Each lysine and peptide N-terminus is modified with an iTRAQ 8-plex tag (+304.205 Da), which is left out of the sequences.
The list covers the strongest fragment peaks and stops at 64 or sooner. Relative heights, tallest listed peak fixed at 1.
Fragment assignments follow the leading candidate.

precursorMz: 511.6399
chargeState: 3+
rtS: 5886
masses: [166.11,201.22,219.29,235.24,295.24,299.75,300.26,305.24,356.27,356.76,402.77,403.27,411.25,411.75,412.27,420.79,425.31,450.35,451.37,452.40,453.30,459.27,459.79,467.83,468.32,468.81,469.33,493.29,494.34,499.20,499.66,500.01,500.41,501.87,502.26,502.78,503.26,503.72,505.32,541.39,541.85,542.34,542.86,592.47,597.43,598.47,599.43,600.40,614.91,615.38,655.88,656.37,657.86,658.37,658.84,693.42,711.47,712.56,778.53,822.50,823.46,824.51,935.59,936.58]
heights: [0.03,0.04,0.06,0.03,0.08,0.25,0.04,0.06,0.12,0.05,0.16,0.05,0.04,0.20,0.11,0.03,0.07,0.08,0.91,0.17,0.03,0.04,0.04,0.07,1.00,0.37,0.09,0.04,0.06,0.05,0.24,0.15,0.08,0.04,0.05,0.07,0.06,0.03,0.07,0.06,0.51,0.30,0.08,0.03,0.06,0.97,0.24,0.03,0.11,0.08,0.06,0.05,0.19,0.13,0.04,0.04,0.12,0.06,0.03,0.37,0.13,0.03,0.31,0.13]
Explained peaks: y2²⁺ 299.75 | y3²⁺ 356.27 | b5-H2O²⁺ 402.77 | b5²⁺ or y4-H2O²⁺ 411.75 | y4²⁺ 420.79 | y1 451.37 | y1+i 452.40 | b6²⁺ 468.32 | b2 505.32 | b7²⁺ 541.85 | b3 592.47 | y2 598.47 | y2+i 599.43 | b4 693.42 | y3 711.47 | y3+i 712.56 | b5 822.50 | b5+i 823.46 | b6 935.59 | b6+i 936.58
Proposed peptide: SLSTELFK (possible, 50%); alternatively SLSTEIFK (possible, 50%)
The I/L forms fit the peaks equally well.
Measured neutral mass: 1531.898 Da

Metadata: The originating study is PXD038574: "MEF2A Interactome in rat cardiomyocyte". The sample originates from Rattus norvegicus. The sample was digested using trypsin. Data were collected with CID fragmentation on Orbitrap Fusion. The fragment scans are low resolution (about ±0.5 m/z).